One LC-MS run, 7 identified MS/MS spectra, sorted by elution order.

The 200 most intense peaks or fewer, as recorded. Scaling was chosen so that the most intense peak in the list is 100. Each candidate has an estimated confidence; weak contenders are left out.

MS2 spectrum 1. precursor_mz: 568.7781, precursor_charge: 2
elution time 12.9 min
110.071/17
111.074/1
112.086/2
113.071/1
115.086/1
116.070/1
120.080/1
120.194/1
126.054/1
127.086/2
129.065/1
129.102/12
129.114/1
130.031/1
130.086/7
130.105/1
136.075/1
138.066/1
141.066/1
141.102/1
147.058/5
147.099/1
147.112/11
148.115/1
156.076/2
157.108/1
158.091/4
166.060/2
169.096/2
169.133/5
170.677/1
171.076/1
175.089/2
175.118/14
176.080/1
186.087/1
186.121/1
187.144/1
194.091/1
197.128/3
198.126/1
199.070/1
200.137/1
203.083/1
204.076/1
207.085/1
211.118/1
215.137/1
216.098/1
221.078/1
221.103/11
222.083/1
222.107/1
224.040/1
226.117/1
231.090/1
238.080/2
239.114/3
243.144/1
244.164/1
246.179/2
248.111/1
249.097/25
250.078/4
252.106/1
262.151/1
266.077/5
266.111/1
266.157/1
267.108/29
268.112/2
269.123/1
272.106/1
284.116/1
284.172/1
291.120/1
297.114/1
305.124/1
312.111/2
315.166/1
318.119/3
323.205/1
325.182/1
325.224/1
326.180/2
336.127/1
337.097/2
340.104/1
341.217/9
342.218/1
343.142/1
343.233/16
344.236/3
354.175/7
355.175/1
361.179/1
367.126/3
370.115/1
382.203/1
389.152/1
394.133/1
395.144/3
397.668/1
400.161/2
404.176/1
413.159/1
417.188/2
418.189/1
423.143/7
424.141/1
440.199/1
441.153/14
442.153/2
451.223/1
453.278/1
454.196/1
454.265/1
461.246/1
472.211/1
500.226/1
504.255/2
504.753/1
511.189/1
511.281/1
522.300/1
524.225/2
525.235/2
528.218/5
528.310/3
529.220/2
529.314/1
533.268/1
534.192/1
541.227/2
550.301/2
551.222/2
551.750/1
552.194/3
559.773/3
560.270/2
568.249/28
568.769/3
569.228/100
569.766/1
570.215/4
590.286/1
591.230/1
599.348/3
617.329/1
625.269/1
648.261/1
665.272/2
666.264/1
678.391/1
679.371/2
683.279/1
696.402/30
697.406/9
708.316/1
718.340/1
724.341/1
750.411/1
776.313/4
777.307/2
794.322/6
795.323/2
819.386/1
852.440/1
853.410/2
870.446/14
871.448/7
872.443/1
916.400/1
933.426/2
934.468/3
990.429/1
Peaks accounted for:
147.112: y1 +K
246.179: y2 +V
343.233: y3 +P
528.310: y5 +GQ
599.348: y6 +A
696.402: y7 +P
870.446: y8 +C[+71.0371]
504.255: y9 2+ +H
267.108: b2 +EH
441.153: b3 +C[+71.0371]
305.124: b5 2+ +PA
666.264: b6 +G
794.322: b7 +Q
397.668: b7 2+
129.102: y1-H2O
130.086: y1-NH3
325.224: y3-H2O
453.278: y4-H2O
454.265: y4-NH3
511.281: y5-NH3
679.371: y7-NH3
249.097: b2-H2O
423.143: b3-H2O
591.230: b5-H2O
776.313: b7-H2O
389.152: b7-NH3 2+
239.114: a2
413.159: a3
559.773: precursor-H2O 2+
129.065: int AG
141.102: int PA-CO
158.091: int GQ-CO
169.096: int PA
169.133: int PV-CO
186.087: int GQ
197.128: int PV
226.117: int QP
272.106: int C[+71.0371]P
284.116: int HC[+71.0371]-CO
312.111: int HC[+71.0371]
343.142: int C[+71.0371]PA
354.175: int PAGQ
400.161: int C[+71.0371]PAG
110.071: immonium H
111.074: immonium H isotope
148.115: y1 isotope
268.112: b2 isotope
344.236: y3 isotope
355.175: int PAGQ isotope
442.153: b3 isotope
504.753: y9 2+ isotope
529.314: y5 isotope
560.270: precursor-H2O 2+ isotope
697.406: y7 isotope
795.323: b7 isotope
871.448: y8 isotope
Call: EHC[+71.0371]PAGQPVK (0.90)

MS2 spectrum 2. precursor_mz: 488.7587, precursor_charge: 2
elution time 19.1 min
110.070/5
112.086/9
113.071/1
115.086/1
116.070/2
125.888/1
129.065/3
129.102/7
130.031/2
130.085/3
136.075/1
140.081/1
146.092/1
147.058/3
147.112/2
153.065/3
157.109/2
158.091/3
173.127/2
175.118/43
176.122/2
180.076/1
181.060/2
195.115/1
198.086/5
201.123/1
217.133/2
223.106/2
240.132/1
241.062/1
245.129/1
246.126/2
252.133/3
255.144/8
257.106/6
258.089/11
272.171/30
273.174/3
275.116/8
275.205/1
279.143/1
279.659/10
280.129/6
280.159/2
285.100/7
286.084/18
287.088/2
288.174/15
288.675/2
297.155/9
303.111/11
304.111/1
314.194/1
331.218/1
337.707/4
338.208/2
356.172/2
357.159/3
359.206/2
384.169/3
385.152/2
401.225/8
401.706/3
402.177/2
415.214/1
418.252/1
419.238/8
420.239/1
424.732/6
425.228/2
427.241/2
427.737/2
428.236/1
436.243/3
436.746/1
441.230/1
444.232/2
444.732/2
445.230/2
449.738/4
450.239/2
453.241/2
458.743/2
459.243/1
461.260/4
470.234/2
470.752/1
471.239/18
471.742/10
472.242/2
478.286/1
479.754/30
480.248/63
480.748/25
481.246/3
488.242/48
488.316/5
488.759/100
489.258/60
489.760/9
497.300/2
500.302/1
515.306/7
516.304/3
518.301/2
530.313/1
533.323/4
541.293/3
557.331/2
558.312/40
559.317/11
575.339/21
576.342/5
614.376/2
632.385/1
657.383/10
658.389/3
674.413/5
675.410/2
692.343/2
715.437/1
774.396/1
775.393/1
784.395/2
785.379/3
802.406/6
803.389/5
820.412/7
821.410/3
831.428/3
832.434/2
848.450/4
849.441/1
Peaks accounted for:
175.118: y1 +R
331.218: y2 +R
478.286: y3 +F
575.339: y4 +P
288.174: y4 2+
674.413: y5 +V
337.707: y5 2+
848.450: y6 +C[+71.0371]
424.732: y6 2+
303.111: b2 +QC[+71.0371]
402.177: b3 +V
802.406: b6 +PFR
401.706: b6 2+
157.109: y1-H2O
158.091: y1-NH3
314.194: y2-NH3
461.260: y3-NH3
557.331: y4-H2O
558.312: y4-NH3
279.659: y4-NH3 2+
657.383: y5-NH3
831.428: y6-NH3
285.100: b2-H2O
286.084: b2-NH3
384.169: b3-H2O
385.152: b3-NH3
784.395: b6-H2O
785.379: b6-NH3
275.116: a2
479.754: precursor-H2O 2+
480.248: precursor-NH3 2+
488.759: precursor 2+
217.133: int PF-CO
245.129: int PF
401.225: int PFR
112.086: immonium R-NH3
176.122: y1 isotope
280.159: y4-NH3 2+ isotope
287.088: b2-NH3 isotope
288.675: y4 2+ isotope
304.111: b2 isotope
338.208: y5 2+ isotope
480.748: precursor-NH3 2+ isotope
481.246: precursor-NH3 2+ 2nd isotope
489.258: precursor 2+ isotope
489.760: precursor 2+ 2nd isotope
559.317: y4-NH3 isotope
576.342: y4 isotope
658.389: y5-NH3 isotope
832.434: y6-NH3 isotope
Call: QC[+71.0371]VPFRR (0.90)

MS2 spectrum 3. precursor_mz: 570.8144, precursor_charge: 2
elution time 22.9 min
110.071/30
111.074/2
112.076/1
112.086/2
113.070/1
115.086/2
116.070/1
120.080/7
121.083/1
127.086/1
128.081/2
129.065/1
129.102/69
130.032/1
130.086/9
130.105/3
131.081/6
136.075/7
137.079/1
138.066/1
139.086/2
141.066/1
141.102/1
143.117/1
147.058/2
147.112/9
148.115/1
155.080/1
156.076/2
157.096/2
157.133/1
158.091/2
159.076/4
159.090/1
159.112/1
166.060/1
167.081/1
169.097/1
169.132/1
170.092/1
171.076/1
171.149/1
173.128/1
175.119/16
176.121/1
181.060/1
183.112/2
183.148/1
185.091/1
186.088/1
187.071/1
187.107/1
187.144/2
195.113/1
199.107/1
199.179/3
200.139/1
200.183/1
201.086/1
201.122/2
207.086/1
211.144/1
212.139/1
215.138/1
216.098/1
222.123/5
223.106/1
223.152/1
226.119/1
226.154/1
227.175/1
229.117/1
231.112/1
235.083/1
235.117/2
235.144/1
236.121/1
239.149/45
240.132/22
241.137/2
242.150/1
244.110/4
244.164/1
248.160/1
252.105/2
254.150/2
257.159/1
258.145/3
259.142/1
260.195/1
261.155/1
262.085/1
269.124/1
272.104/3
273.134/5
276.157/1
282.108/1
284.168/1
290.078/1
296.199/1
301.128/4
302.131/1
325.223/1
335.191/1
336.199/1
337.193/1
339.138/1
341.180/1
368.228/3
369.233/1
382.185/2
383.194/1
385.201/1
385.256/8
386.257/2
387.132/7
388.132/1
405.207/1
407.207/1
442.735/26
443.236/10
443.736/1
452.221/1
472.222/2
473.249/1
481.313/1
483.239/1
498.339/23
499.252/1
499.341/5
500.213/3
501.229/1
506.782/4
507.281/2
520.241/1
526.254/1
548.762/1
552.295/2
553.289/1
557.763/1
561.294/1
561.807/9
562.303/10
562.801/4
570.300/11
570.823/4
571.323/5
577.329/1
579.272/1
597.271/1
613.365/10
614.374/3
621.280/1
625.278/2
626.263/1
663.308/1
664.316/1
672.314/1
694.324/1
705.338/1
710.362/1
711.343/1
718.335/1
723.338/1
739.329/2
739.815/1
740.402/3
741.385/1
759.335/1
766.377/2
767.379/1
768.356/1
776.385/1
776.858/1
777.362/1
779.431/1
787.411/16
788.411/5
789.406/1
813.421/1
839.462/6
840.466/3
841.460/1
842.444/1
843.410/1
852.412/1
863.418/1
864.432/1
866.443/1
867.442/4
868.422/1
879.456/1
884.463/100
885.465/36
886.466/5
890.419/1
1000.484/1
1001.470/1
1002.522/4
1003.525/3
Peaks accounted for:
175.119: y1 +R
385.256: y3 +PL
498.339: y4 +L
613.365: y5 +D
787.411: y6 +C[+71.0371]
884.463: y7 +P
442.735: y7 2+
506.782: y8 2+ +K
257.159: b2 +QK
158.091: y1-NH3
368.228: y3-NH3
481.313: y4-NH3
385.201: y6-H2O 2+
867.442: y7-NH3
239.149: b2-H2O
240.132: b2-NH3
336.199: b3-H2O
625.278: b5-H2O
626.263: b5-NH3
561.807: precursor-H2O 2+
562.303: precursor-NH3 2+
183.148: int LP-CO
201.122: int DL-CO
211.144: int LP
226.154: int KP
229.117: int DL
244.110: int PC[+71.0371]-CO
262.085: int C[+71.0371]D-CO
272.104: int PC[+71.0371]
290.078: int C[+71.0371]D
387.132: int PC[+71.0371]D
500.213: int PC[+71.0371]DL
597.271: int PC[+71.0371]DLP
112.086: immonium R-NH3
176.121: y1 isotope
241.137: b2-NH3 isotope
369.233: y3-NH3 isotope
386.257: y3 isotope
388.132: int PC[+71.0371]D isotope
443.236: y7 2+ isotope
443.736: y7 2+ 2nd isotope
499.341: y4 isotope
507.281: y8 2+ isotope
562.801: precursor-NH3 2+ isotope
788.411: y6 isotope
885.465: y7 isotope
886.466: y7 2nd isotope
Call: QKPC[+71.0371]DLPLR (0.90)

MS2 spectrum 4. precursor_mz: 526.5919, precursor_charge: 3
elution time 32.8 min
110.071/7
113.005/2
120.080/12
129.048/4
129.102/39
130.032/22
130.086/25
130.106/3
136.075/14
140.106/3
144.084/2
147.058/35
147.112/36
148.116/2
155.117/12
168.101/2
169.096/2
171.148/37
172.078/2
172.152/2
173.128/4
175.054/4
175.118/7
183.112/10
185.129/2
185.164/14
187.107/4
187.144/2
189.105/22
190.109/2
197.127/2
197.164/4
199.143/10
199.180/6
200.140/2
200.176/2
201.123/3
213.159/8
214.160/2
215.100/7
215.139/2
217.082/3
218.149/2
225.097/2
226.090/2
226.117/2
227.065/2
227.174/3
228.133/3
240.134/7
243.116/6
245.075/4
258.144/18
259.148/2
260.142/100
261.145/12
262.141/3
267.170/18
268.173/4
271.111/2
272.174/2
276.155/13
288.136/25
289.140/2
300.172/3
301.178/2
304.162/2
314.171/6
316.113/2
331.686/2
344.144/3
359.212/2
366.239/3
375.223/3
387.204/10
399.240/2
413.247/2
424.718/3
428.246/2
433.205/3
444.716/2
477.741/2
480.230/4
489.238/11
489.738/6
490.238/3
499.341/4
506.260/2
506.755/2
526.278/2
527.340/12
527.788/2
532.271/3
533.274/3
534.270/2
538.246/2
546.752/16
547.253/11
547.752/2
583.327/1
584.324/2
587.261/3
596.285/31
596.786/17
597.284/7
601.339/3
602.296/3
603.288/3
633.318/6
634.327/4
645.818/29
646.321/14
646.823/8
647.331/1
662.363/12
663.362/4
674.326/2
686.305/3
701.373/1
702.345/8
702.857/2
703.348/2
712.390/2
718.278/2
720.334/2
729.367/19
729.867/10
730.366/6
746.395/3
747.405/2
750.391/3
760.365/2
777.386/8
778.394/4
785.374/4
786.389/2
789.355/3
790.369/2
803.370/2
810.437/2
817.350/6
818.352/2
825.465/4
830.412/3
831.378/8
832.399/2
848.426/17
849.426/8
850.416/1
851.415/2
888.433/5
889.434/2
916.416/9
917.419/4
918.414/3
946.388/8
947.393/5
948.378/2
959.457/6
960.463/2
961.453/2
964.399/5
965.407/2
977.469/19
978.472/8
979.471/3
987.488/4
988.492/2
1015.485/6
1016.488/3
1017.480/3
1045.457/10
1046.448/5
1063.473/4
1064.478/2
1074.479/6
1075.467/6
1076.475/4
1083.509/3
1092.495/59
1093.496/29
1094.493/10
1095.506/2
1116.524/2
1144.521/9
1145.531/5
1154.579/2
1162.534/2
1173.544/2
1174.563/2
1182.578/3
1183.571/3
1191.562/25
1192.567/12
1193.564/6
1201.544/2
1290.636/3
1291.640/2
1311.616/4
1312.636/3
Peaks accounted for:
147.112: y1 +K
276.155: y2 +E
375.223: y3 +V
506.260: y4 +M
662.363: y5 +R
331.686: y5 2+
777.386: y6 +D
848.426: y7 +A
424.718: y7 2+
977.469: y8 +E
489.238: y8 2+
1092.495: y9 +D
546.752: y9 2+
1191.562: y10 +V
596.285: y10 2+
1290.636: y11 +V
645.818: y11 2+
288.136: b2 +C[+71.0371]L
387.204: b3 +V
129.102: y1-H2O
130.086: y1-NH3
258.144: y2-H2O
760.365: y6-NH3
830.412: y7-H2O
959.457: y8-H2O
480.230: y8-H2O 2+
1074.479: y9-H2O
1075.467: y9-NH3
1173.544: y10-H2O
147.058: a1
260.142: a2
359.212: a3
171.148: int VV-CO
185.164: int LV-CO
187.107: int VD-CO
199.143: int VV
213.159: int LV
215.100: int VD
217.082: int DE-CO
227.065: int DE-H2O
245.075: int DE
314.171: int VVD
316.113: int DEA
344.144: int VDE
130.106: y1-H2O isotope
148.116: y1 isotope
172.152: int VV-CO isotope
214.160: int LV isotope
259.148: y2-H2O isotope
261.145: a2 isotope
289.140: b2 isotope
489.738: y8 2+ isotope
490.238: y8 2+ 2nd isotope
547.253: y9 2+ isotope
547.752: y9 2+ 2nd isotope
596.786: y10 2+ isotope
597.284: y10 2+ 2nd isotope
646.321: y11 2+ isotope
646.823: y11 2+ 2nd isotope
663.362: y5 isotope
778.394: y6 isotope
849.426: y7 isotope
960.463: y8-H2O isotope
978.472: y8 isotope
979.471: y8 2nd isotope
1076.475: y9-NH3 isotope
1093.496: y9 isotope
1094.493: y9 2nd isotope
1095.506: y9 3rd isotope
1192.567: y10 isotope
1193.564: y10 2nd isotope
1291.640: y11 isotope
Call: C[+71.0371]LVVDEADRMVEK (0.90)

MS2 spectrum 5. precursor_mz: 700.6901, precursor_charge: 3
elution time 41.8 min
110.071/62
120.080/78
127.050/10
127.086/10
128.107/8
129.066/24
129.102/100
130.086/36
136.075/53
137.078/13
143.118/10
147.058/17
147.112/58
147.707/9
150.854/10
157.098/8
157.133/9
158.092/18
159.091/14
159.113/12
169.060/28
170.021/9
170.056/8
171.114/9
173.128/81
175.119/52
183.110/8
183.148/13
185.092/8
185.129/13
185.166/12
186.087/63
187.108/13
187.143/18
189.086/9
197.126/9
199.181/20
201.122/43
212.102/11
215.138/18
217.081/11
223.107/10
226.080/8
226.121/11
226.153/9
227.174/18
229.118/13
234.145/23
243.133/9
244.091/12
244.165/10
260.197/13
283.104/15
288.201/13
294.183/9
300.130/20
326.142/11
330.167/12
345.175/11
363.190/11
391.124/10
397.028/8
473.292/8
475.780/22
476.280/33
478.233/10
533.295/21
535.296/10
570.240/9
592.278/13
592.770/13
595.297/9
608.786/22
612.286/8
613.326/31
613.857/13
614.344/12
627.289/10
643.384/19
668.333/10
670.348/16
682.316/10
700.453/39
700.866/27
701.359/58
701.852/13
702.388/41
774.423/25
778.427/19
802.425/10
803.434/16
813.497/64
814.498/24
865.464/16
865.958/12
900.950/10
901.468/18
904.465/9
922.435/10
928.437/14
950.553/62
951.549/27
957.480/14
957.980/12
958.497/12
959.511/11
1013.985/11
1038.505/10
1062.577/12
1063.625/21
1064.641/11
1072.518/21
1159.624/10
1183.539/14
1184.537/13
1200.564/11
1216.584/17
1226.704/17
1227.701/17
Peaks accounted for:
175.119: y1 +R
473.292: y4 +AIN
643.384: y6 +GL
813.497: y8 +GL
950.553: y9 +H
475.780: y9 2+
1063.625: y10 +I
1226.704: y11 +Y
613.857: y11 2+
778.427: y14 2+ +SEI
865.464: y15 2+ +C[+71.0371]
186.087: b2 +GQ
300.130: b3 +N
169.060: b2-NH3
283.104: b3-NH3
158.092: a2
330.167: int SEI
110.071: immonium H
136.075: immonium Y
137.078: immonium Y isotope
814.498: y8 isotope
865.958: y15 2+ isotope
951.549: y9 isotope
1227.701: y11 isotope
Call: GQNAC[+71.0371]SEIYIHGLGLAINR (0.90)

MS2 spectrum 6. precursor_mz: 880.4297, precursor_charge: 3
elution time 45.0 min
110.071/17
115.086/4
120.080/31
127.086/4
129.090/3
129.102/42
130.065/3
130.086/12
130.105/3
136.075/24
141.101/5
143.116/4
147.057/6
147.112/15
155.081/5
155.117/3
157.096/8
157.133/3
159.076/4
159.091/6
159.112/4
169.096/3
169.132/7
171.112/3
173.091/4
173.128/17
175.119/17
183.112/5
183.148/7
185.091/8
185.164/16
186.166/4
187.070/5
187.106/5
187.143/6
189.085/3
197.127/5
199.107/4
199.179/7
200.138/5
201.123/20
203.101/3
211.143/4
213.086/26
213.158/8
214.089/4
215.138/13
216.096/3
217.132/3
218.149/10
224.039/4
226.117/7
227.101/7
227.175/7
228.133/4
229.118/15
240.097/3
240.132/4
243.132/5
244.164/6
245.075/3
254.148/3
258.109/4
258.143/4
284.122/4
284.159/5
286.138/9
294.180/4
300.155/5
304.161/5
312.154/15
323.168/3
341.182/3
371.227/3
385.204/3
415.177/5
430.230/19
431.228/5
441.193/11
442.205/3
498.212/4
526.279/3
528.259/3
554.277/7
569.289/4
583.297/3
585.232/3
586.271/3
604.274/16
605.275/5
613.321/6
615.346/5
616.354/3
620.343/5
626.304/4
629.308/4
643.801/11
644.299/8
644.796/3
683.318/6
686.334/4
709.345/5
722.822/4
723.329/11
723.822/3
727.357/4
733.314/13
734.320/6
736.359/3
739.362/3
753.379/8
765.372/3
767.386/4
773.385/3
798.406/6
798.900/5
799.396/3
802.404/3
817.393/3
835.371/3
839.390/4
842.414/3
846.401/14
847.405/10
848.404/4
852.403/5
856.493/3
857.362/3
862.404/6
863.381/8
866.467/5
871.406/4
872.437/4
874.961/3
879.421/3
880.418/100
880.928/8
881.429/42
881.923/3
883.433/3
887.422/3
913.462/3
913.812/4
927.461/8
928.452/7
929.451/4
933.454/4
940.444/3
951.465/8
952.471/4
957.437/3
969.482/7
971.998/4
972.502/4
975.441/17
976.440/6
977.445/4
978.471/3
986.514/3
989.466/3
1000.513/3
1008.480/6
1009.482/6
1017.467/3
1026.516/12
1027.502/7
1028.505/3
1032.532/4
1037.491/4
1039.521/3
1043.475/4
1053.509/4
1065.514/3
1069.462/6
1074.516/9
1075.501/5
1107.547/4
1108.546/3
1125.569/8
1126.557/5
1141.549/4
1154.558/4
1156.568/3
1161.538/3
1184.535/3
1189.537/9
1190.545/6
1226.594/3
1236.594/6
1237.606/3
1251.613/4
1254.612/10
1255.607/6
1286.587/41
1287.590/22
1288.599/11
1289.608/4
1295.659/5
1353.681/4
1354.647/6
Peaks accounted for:
147.112: y1 +K
218.149: y2 +A
430.230: y4 +PD
604.274: y5 +C[+71.0371]
733.314: y6 +E
846.401: y7 +L
975.441: y8 +E
1074.516: y9 +V
1189.537: y10 +D
1286.587: y11 +P
643.801: y11 2+
243.132: b2 +LE
300.155: b3 +G
415.177: b4 +D
528.259: b5 +L
629.308: b6 +T
686.334: b7 +G
969.482: b10 +PSV
1026.516: b11 +G
1125.569: b12 +V
1254.612: b13 +E
1353.681: b14 +V
129.102: y1-H2O
130.086: y1-NH3
200.138: y2-H2O
201.123: y2-NH3
586.271: y5-H2O
957.437: y8-H2O
1161.538: y22-H2O 2+
765.372: b8-H2O
852.403: b9-H2O
951.465: b10-H2O
1008.480: b11-H2O
1107.547: b12-H2O
1236.594: b13-H2O
215.138: a2
284.122: int PDA
284.159: int PSV
286.138: int GDL
312.154: int VPD
341.182: int GPSV
385.204: int VGVE
441.193: int EVPD
554.277: int PDVEL
569.289: int PSVGVE
683.318: int PDVELE
130.105: y1-H2O isotope
605.275: y5 isotope
644.299: y11 2+ isotope
644.796: y11 2+ 2nd isotope
734.320: y6 isotope
847.405: y7 isotope
848.404: y7 2nd isotope
952.471: b10-H2O isotope
976.440: y8 isotope
977.445: y8 2nd isotope
1009.482: b11-H2O isotope
1108.546: b12-H2O isotope
1190.545: y10 isotope
1237.606: b13-H2O isotope
1255.607: b13 isotope
1287.590: y11 isotope
1288.599: y11 2nd isotope
1289.608: y11 3rd isotope
Call: LEGDLTGPSVGVEVPDVELEC[+71.0371]PDAK (0.90)

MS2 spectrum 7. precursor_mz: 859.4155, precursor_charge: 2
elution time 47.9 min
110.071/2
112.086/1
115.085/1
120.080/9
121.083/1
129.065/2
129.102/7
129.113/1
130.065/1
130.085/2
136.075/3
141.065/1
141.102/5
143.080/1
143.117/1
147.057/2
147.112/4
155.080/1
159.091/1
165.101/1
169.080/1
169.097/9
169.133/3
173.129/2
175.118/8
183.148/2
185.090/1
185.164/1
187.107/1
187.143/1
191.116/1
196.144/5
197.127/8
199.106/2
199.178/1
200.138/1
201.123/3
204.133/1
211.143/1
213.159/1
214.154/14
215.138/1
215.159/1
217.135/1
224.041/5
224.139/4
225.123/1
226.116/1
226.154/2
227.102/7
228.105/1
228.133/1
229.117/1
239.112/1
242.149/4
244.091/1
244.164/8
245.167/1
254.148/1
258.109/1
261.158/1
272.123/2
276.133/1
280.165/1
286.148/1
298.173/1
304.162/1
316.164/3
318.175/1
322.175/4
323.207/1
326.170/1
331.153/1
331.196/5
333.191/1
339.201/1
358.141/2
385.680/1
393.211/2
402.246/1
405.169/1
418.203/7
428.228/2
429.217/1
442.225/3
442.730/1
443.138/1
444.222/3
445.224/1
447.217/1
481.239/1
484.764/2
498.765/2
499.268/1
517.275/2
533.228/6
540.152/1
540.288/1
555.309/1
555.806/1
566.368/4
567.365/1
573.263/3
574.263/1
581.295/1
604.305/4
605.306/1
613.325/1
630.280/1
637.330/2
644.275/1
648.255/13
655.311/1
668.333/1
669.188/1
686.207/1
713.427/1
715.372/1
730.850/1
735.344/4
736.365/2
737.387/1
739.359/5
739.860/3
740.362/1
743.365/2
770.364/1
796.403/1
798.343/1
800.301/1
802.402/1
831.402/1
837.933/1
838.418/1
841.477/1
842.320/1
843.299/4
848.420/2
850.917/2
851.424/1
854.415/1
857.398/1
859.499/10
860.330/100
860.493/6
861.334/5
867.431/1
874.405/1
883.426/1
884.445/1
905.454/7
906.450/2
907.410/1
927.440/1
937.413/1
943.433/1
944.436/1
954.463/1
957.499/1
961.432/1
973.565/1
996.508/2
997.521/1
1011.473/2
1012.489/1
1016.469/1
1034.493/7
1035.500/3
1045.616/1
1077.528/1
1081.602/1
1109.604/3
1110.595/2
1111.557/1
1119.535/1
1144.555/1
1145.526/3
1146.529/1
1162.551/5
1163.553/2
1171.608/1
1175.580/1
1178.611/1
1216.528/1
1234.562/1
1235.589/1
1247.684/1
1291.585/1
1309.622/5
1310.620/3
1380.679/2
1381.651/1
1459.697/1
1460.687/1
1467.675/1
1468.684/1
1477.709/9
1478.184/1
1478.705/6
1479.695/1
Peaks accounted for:
147.112: y1 +K
244.164: y2 +P
331.196: y3 +S
517.275: y4 +W
604.305: y5 +S
735.344: y6 +M
848.420: y7 +I
905.454: y8 +G
1034.493: y9 +E
1162.551: y10 +Q
1309.622: y11 +F
655.311: y11 2+
225.123: b2 +(pyro)-QL
129.102: y1-H2O
130.085: y1-NH3
226.154: y2-H2O
499.268: y4-H2O
831.402: y7-NH3
444.222: y8-H2O 2+
1016.469: y9-H2O
1144.555: y10-H2O
1145.526: y10-NH3
573.263: y10-NH3 2+
197.127: a2
298.173: int LP(ox)A
120.080: immonium F
159.091: immonium W
121.083: immonium F isotope
245.167: y2 isotope
605.306: y5 isotope
906.450: y8 isotope
1035.500: y9 isotope
1146.529: y10-NH3 isotope
1163.553: y10 isotope
1310.620: y11 isotope
Call: (pyro)-QLP(ox)AFQEGIMSWSPK (0.99)
PTMs: cyclisation to pyroglutamate on the N-terminus and oxidation on P3
Explained intensity: 22%

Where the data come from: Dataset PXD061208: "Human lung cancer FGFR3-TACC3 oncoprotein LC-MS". The sample material stems from Homo sapiens. Sample details: strain: A549; material: cell lysate immunoprecipitate; genotype: FGFR3 overexpression; extract: anti-FLAG immunoprecipitation. Proteolysis was carried out with trypsin. Note that the data were acquired on Orbitrap Exploris 480 with HCD fragmentation.